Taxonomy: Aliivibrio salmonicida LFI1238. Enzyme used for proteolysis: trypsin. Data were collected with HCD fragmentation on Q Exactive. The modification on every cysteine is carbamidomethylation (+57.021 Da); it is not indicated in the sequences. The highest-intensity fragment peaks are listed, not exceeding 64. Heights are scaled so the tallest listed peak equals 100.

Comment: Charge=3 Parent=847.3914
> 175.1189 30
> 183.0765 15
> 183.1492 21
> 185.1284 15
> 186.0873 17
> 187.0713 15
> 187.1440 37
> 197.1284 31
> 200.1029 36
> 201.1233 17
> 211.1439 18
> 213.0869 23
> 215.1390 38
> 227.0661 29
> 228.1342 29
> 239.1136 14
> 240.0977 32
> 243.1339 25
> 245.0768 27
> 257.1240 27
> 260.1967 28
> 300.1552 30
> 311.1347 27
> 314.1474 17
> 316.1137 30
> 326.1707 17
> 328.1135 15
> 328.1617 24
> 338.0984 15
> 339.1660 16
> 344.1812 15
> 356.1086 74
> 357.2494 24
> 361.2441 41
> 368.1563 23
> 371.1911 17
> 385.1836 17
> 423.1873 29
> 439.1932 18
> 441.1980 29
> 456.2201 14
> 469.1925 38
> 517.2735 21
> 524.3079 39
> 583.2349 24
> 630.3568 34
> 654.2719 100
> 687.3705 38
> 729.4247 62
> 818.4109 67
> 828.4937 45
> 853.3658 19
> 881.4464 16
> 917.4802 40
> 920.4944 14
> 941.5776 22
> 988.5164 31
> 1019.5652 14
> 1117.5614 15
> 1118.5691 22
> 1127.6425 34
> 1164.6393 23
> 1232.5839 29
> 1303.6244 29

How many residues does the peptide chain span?
It contains 22 residues.

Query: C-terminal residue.
Lysine, K.

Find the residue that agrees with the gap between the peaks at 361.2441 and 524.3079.
The distance between the peaks is 163.0638, which fits the residue mass of tyrosine (Y), 163.0633.

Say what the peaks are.
y2 +LK at 260.1967, y3 +T at 361.2441, y4 +Y at 524.3079, y5 +Y at 687.3705, y6 +M at 818.4109, y7 +V at 917.4802, y8 +A at 988.5164, y9 +E at 1117.5614, y10 +D at 1232.5839, y11 +A at 1303.6244, b2 +[Gln->pyro-Glu]-QD at 227.0661, b3 +E at 356.1086, b4 +L at 469.1925, b5 +N at 583.2349, b6 +A at 654.2719, b8 +QA at 853.3658, b3-H2O at 338.0984, a3 at 328.1135, a4 at 441.1980, EAV internal at 300.1552, NAQ internal at 314.1474, ADE internal at 316.1137, QAQ internal at 328.1617, QQQ internal at 385.1836, QAQQ internal at 456.2201

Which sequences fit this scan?
[Gln->pyro-Glu]-QDELNAQAQQQADEAVMYYTLK, confident

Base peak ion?
The m/z 654.2719 peak is b6, meaning the first 6 residues (QDELNA), charge 1+.

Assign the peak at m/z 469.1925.
The peak at m/z 469.1925 belongs to b4, i.e. the first 4 residues (QDEL), charge 1+.

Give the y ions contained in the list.
y2, y3, y4, y5, y6, y7, y8, y9, y10 and y11.

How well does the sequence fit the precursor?
The mass error is -0.5 ppm, as the calculated m/z is 847.3918.